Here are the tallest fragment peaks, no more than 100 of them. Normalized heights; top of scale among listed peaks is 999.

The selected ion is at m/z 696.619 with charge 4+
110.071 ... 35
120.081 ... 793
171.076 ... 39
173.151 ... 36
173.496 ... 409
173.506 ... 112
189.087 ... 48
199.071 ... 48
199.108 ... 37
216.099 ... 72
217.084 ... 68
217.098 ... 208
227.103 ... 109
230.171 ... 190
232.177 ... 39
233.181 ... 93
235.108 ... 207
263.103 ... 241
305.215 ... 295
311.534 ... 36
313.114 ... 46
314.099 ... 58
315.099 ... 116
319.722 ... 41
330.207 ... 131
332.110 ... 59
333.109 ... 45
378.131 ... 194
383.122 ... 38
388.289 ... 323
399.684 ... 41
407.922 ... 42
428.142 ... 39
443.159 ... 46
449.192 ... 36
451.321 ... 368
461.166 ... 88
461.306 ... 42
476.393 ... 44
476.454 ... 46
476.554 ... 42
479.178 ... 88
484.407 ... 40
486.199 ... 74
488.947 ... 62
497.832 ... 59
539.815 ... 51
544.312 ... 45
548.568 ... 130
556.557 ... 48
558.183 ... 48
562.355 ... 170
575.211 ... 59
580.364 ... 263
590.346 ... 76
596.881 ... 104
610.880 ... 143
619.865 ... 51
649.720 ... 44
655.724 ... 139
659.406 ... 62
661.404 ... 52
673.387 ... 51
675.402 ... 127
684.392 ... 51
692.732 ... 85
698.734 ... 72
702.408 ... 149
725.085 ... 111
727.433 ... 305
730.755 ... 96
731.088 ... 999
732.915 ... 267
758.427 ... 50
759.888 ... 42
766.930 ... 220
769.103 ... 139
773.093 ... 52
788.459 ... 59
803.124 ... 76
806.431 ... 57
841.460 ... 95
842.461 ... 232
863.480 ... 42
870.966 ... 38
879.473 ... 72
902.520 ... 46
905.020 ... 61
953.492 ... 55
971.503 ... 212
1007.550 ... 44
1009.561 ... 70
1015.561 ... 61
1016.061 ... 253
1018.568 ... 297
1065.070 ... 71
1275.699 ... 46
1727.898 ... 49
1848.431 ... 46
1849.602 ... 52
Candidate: FDDTNPEK[TMTpro]EK[TMTpro]EDFEK[TMTpro] [0.99]
Modifications: a TMTpro tag on K8, a TMTpro tag on K10 and a TMTpro tag on K15
Theoretical neutral mass: 2782.4483 Da
Share of listed intensity explained: 51%
Bonds covered: 14 of 14
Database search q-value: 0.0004
Source protein: Bifunctional glutamate/proline--tRNA ligase (Eprs1, Q8CGC7)
Observed mass: 2782.447 Da
Residues whose order the peaks leave open: none
Fragment ions:
451.321 y1
580.364 y2
727.433 y3
842.461 y4
971.503 y5
702.408 y6++
766.930 y7++
655.724 y8+++
698.734 y9+++
731.088 y10+++
769.103 y11+++
879.473 y14+++
263.103 b2
378.131 b3
479.178 b4
562.355 y2-H2O
953.492 y5-H2O
461.166 b4-H2O
575.211 b5-H2O
235.108 a2
189.087 internal DT-CO
199.071 internal DT-H2O
199.108 internal PE-CO
216.099 internal TN
217.084 internal DT
227.103 internal PE
314.099 internal DDT-H2O
332.110 internal DDT
659.406 internal PEK[TMTpro]
120.081 Imm-F
305.215 intact tag

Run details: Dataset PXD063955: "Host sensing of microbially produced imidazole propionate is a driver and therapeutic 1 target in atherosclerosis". The sample was sourced from Mus musculus. The protease here was trypsin. MS instrument: Orbitrap Fusion | fragmentation: HCD.